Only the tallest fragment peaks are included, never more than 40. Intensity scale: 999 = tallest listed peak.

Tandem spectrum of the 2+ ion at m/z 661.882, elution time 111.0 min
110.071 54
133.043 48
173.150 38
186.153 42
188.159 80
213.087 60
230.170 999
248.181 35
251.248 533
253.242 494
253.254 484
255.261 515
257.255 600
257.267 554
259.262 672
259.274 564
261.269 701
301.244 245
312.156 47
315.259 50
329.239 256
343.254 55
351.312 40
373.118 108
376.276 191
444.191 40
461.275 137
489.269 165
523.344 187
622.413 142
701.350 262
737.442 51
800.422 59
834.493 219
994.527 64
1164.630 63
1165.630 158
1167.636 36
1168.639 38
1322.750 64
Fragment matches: 376.276: y1; 523.344: y2; 622.413: y3; 737.442: y4; 834.493: y5; 994.527: y6; 329.239: b1; 489.269: b2; 701.350: b4; 800.422: b5; 301.244: a1; 461.275: a2; 1322.750: precursor; 312.156: int. PDV; 373.118: int. C[+57.0215]PD; 133.043: immonium C(cam); 230.170: tag ion
Suggested sequence: [+229.1629]-VC[+57.0215]PDVFK[+229.1629], probability 99%
Elemental formula: C55[13C]8H101N11[15N]2O15S
Theoretical neutral mass: 1321.7470 Da
Matched intensity: 35%
Bond coverage: 6 of 6
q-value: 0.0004
Protein match: Very long-chain fatty acid transport protein (MGAL_10B004776, A0A8B6EA75)
Protein positions: 499-505
Species: Mytilus galloprovincialis
Neutral mass: 1321.749 Da
Residues whose order the peaks leave open: none

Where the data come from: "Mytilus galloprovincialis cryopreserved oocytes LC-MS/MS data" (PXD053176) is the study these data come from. The specimen is from Mytilus galloprovincialis. Protein extraction, acetone precipitation, TCEP reduction, iodoacetamide alkylation, trypsin digestion, TMT10plex labelling, multiplexing and pre-fractionation into 8 fractions; LC-ESI-MS/MS on an LTQ Orbitrap Elite. Experimental condition: material: oocytes; multiplexed conditions: seawater control, DMSO 1.5 M, ethylene glycol 1.5 M, each cryoprotectant with flash freezing or monitored slow freezing; fraction: 6. Digestion of the proteins employed trypsin. The instrument used was LTQ Orbitrap Elite.